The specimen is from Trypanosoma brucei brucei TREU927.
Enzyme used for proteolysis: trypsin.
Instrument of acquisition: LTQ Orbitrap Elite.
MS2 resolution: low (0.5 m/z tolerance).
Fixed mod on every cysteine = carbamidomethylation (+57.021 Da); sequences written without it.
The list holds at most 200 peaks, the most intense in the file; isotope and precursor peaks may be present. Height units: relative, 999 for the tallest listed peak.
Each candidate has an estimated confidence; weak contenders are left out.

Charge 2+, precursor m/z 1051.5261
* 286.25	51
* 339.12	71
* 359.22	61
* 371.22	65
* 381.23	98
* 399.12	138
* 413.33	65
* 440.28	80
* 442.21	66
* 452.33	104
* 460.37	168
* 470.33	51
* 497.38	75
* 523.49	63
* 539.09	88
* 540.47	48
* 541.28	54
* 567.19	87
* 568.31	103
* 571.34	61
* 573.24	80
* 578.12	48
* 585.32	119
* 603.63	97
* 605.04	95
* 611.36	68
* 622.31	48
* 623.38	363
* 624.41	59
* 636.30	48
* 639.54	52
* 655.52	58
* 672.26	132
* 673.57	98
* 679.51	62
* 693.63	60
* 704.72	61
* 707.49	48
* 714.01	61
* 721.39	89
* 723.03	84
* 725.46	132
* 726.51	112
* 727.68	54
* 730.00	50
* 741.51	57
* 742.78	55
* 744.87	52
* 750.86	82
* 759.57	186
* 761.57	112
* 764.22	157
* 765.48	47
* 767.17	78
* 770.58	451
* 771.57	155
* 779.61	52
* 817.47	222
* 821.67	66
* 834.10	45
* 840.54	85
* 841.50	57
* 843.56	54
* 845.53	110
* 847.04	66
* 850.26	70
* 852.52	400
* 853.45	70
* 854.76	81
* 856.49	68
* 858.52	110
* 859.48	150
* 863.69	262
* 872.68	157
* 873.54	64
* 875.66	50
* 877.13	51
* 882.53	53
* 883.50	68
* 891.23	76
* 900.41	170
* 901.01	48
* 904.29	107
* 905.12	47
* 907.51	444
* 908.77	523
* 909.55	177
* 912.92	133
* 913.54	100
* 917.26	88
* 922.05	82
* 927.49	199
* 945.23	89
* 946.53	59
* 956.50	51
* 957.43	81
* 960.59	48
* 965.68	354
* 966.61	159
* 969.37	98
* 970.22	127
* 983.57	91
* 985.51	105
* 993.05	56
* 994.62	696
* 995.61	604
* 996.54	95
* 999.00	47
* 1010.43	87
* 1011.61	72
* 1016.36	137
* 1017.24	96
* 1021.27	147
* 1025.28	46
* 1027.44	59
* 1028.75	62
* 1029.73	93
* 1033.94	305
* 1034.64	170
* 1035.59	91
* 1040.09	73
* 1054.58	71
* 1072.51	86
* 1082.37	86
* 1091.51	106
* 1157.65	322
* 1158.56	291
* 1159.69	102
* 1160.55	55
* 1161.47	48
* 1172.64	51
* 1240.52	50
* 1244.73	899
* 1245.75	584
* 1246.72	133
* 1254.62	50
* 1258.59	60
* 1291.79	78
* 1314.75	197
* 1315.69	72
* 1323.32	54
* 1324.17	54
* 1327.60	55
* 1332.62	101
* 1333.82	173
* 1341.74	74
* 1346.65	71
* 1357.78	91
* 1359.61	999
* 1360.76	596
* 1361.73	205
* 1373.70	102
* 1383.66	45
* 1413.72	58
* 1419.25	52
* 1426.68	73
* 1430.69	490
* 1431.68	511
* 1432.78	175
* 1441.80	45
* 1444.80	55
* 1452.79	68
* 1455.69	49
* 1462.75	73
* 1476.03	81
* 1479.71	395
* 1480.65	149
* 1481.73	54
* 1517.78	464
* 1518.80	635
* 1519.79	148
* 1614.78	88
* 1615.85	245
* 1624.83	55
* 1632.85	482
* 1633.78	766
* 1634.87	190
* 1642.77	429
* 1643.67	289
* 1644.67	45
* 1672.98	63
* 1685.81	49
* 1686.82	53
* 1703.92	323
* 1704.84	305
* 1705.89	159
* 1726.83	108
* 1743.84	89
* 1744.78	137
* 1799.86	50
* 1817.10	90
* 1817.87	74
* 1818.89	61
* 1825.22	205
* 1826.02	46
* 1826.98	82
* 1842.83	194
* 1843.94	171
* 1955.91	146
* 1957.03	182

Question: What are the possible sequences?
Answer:
1. ATLLADSADSYSHFYTVLK, 0.99

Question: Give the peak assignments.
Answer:
- b3, 286.25
- y3, 359.22
- a4, 371.22
- b4-18, 381.23
- b5-18, 452.33
- y4, 460.37
- b5, 470.33
- b6, 585.32
- y5, 623.38
- y5 isotope, 624.41
- b7, 672.26
- b8-18, 725.46
- y13^2+, 759.57
- y6, 770.58
- y6 isotope, 771.57
- b9-18, 840.54
- b9-18 isotope, 841.50
- y15^2+, 852.52
- b9, 858.52
- y7, 907.51
- b10-18, 927.49
- y17^2+, 965.68
- y8, 994.62
- y9, 1157.65
- y9 isotope, 1158.56
- y10, 1244.73
- y10 isotope, 1245.75
- b13, 1332.62
- y11-18, 1341.74
- y11, 1359.61
- y11 isotope, 1360.76
- y12-17, 1413.72
- y12, 1430.69
- y12 isotope, 1431.68
- b14, 1479.71
- b14 isotope, 1480.65
- y13, 1517.78
- y14-18 or a15, 1614.78
- b15-18, 1624.83
- y14, 1632.85
- b15, 1642.77
- b15 isotope, 1643.67
- y15-18, 1685.81
- y15, 1703.92
- y15 isotope, 1704.84
- b16, 1743.84
- y16-17, 1799.86
- b17, 1842.83
- b17 isotope, 1843.94
- b18, 1955.91
- b18 isotope, 1957.03